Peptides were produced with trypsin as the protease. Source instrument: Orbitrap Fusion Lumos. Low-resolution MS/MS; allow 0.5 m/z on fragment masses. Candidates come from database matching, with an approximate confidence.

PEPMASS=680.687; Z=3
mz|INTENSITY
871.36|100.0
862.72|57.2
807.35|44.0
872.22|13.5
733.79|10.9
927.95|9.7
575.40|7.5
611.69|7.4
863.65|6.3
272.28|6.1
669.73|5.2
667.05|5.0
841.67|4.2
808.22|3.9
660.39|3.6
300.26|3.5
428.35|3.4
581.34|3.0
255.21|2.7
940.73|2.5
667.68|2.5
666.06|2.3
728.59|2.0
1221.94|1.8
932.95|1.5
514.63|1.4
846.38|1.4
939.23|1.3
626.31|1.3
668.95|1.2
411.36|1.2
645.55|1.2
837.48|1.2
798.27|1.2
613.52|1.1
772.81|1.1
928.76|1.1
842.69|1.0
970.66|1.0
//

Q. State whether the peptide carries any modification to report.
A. No modifications to list.

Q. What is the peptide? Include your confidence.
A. WIQFDEPALVLDLESHK
Conf.: almost certain

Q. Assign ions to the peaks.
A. 272.28 a2 | 300.26 b2 | 428.35 b3 | 575.40 b4 | 581.34 y15+++ | 611.69 y11++ | 667.05 y12-H2O++ | 733.79 y13++ | 807.35 y14++ | 841.67 y7 | 842.69 y7 iso1 | 871.36 y15++ | 927.95 y16++ | 940.73 y8 | 1221.94 y11

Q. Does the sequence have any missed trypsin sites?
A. No site was missed.

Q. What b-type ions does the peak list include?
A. b2, b3 and b4.